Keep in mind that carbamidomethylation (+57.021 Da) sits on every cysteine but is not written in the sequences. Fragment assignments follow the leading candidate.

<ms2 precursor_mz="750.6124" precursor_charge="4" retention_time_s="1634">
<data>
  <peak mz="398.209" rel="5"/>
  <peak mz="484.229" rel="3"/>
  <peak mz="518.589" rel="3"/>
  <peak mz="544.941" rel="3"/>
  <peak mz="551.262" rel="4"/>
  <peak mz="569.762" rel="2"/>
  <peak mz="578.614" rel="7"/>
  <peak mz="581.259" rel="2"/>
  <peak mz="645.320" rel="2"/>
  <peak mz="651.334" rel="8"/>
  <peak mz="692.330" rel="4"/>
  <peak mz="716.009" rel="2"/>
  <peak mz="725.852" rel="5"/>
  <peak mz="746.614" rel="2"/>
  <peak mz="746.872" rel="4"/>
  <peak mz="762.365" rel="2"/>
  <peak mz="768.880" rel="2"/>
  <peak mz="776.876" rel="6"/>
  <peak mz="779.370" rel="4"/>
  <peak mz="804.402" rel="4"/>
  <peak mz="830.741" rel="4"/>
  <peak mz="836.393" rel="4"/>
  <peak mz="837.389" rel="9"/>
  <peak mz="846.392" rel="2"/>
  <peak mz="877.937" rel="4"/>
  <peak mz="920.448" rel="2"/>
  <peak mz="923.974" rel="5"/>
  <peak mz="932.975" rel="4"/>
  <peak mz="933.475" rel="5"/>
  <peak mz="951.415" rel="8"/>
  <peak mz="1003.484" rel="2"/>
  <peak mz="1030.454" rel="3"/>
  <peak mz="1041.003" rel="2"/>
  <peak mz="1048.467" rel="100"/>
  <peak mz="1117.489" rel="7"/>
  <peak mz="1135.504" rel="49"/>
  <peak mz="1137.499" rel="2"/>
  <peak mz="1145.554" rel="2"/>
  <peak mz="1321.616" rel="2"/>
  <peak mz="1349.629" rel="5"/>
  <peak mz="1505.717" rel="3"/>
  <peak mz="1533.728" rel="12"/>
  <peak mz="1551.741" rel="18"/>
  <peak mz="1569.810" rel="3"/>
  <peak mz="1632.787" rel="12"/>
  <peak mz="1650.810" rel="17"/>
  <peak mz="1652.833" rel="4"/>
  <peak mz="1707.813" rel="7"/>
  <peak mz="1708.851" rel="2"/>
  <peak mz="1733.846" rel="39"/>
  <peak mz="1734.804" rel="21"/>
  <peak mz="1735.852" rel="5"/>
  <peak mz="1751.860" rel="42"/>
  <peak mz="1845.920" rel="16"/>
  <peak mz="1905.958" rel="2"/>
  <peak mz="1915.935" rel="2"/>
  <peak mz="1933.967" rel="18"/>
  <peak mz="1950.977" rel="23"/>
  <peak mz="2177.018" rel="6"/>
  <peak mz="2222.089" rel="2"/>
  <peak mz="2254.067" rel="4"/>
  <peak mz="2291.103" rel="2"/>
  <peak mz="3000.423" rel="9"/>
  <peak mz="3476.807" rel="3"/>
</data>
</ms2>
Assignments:
mz,ion
692.330,y7
779.370,y8
836.393,y9
951.415,y10
1048.467,y11
1135.504,y12
1349.629,y14
1003.484,b9
725.852,b13^2+
484.229,b13^3+
1551.741,b14
1650.810,b15
1751.860,b16
932.975,b17^2+
651.334,b18^3+
1030.454,y11-18
1117.489,y12-18
1041.003,y21-17^2+
1533.728,b14-18
1632.787,b15-18
1733.846,b16-18
923.974,b17-18^2+
1933.967,b18-18
2291.103,b22-17
1145.554,b22-18^2+
933.475,b17^2+ iso1
Candidate: IQTDHIGHTGYINTVTISPDGSLCASGGK, 90%
Mods: only the fixed ones; Elemental formula: C127H203N37O45S; Precursor mass error: -8.3 ppm; Intensity explained: 67%; Observed mass: 2998.420 Da; Order not shown by the fragments: I1-T9, G10-N13, L23-K29

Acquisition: Sample from Periconia digitata. The sample: strain: Y3 (CNCM I-4278); material: mycelium. The proteins were cleaved with trypsin. Instrument: timsTOF Pro.